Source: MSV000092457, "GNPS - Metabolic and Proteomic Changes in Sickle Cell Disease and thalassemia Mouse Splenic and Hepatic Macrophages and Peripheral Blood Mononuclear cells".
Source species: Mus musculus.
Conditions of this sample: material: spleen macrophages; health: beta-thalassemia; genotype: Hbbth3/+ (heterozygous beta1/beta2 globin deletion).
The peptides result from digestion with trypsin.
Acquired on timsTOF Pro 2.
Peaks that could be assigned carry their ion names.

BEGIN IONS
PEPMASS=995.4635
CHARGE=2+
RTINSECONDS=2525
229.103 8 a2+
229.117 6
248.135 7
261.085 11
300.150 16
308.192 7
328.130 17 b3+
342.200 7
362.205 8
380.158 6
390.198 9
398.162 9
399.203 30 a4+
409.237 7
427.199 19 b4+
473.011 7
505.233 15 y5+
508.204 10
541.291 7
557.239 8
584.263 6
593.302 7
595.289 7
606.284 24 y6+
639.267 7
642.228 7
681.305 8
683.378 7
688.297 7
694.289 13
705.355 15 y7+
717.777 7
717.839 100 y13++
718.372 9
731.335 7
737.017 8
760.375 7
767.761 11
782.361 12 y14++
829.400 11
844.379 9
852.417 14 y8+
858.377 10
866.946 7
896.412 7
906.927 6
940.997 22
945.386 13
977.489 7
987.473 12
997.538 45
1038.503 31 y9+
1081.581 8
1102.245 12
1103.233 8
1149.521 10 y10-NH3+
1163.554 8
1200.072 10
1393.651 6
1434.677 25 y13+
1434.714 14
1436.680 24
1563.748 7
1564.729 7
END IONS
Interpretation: C(pyrocam)IAVEPGNQWFVTGSADR - 40%
Observed mass: 1988.912 Da